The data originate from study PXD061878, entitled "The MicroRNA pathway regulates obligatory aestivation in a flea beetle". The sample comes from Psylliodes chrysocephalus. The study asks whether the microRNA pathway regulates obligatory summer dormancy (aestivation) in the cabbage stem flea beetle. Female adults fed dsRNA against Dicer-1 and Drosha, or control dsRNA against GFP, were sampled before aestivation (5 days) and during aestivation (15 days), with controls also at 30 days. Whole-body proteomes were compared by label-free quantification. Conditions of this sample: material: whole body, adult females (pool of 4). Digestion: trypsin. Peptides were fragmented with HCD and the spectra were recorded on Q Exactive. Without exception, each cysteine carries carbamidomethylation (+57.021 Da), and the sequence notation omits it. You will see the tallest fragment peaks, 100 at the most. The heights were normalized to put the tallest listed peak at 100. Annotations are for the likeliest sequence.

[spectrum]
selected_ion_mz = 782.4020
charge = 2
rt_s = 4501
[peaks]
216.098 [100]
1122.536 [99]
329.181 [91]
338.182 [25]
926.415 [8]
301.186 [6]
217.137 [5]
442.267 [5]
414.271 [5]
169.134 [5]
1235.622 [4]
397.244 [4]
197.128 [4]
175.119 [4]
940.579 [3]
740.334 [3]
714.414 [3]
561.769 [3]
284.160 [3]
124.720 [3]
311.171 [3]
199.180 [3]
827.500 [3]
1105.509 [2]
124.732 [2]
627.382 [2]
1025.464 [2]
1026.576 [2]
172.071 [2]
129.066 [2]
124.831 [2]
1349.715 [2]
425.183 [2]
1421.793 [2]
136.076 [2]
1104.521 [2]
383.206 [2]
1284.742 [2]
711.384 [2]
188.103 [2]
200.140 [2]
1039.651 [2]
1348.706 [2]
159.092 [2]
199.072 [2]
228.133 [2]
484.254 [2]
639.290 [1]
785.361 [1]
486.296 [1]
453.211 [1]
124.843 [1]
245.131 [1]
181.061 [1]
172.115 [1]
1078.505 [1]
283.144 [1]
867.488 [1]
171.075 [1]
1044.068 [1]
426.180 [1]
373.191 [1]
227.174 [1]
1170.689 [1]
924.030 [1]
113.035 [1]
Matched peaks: y1 = 175.119 | y2 = 338.182 | y3 = 453.211 | y4 = 639.290 | y5 = 740.334 | y6 = 926.415 | y8 = 1122.536 | y8(2+) = 561.769 | y9 = 1235.622 | y10 = 1348.706 | b2 = 216.098 | b3 = 329.181 | b4 = 442.267 | y8-H2O = 1104.521 | y8-NH3 = 1105.509 | b2-NH3 = 199.072 | b3-H2O = 311.171 | a2 = 188.103 | a3 = 301.186 | a4 = 414.271 | internal PV-CO = 169.134 | internal PV = 197.128 | internal LI-CO = 199.180 | internal NL-CO = 200.140 | internal LI = 227.174 | internal NL = 228.133 | internal PVW = 383.206 | internal PVWT = 484.254 | internal PVWTWD = 785.361 | immonium Y = 136.076 | immonium W = 159.092 | y10 iso1 = 1349.715
Peptide call: TNLIPVWTWDYR (99%)
PTMs: none | Precursor mass error: +0.8 ppm | Explained intensity: 85% | Bond coverage: 9 of 11 | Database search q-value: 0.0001 | Source protein: Seminal fluid protein (PSYICH_LOCUS14423, A0A9P0D7P9) | Protein's organism: Psylliodes chrysocephalus | Order taken from the database: T1-N2, P5-V6